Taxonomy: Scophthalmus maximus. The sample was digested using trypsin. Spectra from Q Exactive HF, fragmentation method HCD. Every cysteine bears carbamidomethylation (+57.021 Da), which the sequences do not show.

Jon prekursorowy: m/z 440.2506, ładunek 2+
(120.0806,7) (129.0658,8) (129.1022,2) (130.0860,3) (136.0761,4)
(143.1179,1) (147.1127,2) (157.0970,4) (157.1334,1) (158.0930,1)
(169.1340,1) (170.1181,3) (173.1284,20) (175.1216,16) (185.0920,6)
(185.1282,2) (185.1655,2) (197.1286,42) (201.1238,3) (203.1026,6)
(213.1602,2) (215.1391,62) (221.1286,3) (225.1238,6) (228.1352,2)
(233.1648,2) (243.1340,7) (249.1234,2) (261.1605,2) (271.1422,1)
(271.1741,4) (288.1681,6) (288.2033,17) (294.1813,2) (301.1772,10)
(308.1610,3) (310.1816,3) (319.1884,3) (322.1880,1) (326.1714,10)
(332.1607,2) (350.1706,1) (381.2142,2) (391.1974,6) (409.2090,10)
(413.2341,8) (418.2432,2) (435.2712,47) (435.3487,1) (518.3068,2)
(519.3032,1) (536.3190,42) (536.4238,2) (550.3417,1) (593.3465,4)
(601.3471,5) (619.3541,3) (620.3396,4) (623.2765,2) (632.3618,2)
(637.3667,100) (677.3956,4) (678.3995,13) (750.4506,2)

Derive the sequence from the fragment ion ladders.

With a charge of 2+, the precursor at m/z 440.2506 amounts to 878.487 Da as a neutral molecule.

y ladder (C-terminus first), start = water + proton (19.018):
y1 175.1216: +156.1038 = R
y2 288.2033: +113.0817 = L/I
y3 435.2712: +147.0679 = F
y4 536.3190: +101.0478 = T
y5 637.3667: +101.0477 = T
y6 750.4506: +113.0839 = L/I
Step from the final y ion to the whole peptide (MH+): 129.04 = E

The matching sequence is EITTFLR, which has a calculated mass of 878.486 Da. The mass differences alone cannot distinguish L from I.

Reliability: 0.99
Fragment ions: 637.3667 y5, 215.1391 a2, 435.2712 y3, 536.3190 y4, 288.2033 y2, 175.1216 y1, 326.1714 b3-H2O, 120.0806 Imm-F, 243.1340 b2, 225.1238 b2-H2O, 203.1026 internal-TT, 185.0920 internal-TT-H2O, 271.1741 y2-NH3, 620.3396 y5-NH3, 310.1816 y5-H2O(2+), 619.3541 y5-H2O, 319.1884 y5(2+), 221.1286 internal-TF-CO, 418.2432 y3-NH3, 332.1607 internal-TTF-H2O, 750.4506 y6, 233.1648 internal-FL-CO, 261.1605 internal-FL, 518.3068 y4-H2O, 249.1234 internal-TF, 350.1706 internal-TTF, 158.0930 y1-NH3